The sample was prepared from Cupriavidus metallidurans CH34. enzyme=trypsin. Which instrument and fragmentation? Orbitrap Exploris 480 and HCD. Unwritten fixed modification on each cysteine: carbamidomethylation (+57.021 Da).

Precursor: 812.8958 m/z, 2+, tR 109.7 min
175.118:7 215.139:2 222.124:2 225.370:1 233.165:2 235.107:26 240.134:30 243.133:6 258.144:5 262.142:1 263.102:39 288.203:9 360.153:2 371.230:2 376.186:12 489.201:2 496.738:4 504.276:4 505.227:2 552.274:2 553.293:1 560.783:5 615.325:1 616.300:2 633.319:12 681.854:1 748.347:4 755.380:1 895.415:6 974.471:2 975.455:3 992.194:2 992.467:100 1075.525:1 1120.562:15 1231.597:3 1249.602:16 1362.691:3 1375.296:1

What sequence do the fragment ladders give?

Charge 2+ and m/z 812.8958 put the neutral mass of the precursor at 1623.777 Da.

Reading the y ions from the C-terminus, with water plus a proton (19.018) as the start:
y1 175.118: +156.100 = R
y2 288.203: +113.085 = L/I
y4 504.276: +216.073 = a gap that could be D + T, or E + S
y6 748.347: +244.071 = a gap that could be D + E, or M(+15.99) + P
y7 895.415: +147.068 = F
y9 1120.562: +225.147 = a gap that could be K + P
y10 1249.602: +129.040 = E
y11 1362.691: +113.089 = L/I
From the final y ion to the full peptide (MH+): 262.09 = a gap that could be D + F, or M + M

Reading from the N-terminal end, the b series starts at a proton (1.007):
b2 263.102: +262.095 = a gap that could be D + F, or M + M
b3 376.186: +113.084 = L/I
b4 505.227: +129.041 = E
b5 633.319: +128.092 = K
b? 992.467: +359.148 = an unassigned stretch

From b 633.319, y 895.415 and the neutral mass: 97.06 = P
From b 992.467, y 748.347 and the neutral mass: 115.02 = D
From b 992.467, y 504.276 and the neutral mass: 129.05 = E

What the steps support is {262.095}LEKPFDE{216.073}LR; they leave the rest open. Any L could be I.

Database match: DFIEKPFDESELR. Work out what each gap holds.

262.095 Da is DF, whose residues add up to 262.095.
216.073 Da is SE, whose residues add up to 216.075.
The peptide's calculated mass is 1623.778 Da.

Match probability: 0.99
Annotation:
175.12 y1+
215.14 int. IE-CO
235.11 a2+
240.13 int. EK-H2O
243.13 int. IE
258.14 int. EK
263.10 b2+
288.20 y2+
360.15 int. PFD
371.23 int. IEK
376.19 b3+
496.74 b8++
504.28 y4+
505.23 b4+
552.27 y9-NH3++
560.78 y9++
616.30 b5-NH3+
633.32 b5+
681.85 y11++
748.35 y6+
755.38 y12++
895.42 y7+
974.47 b8-H2O+
975.46 b8-NH3+
992.47 b8+
1120.56 y9+
1231.60 y10-H2O+
1249.60 y10+
1362.69 y11+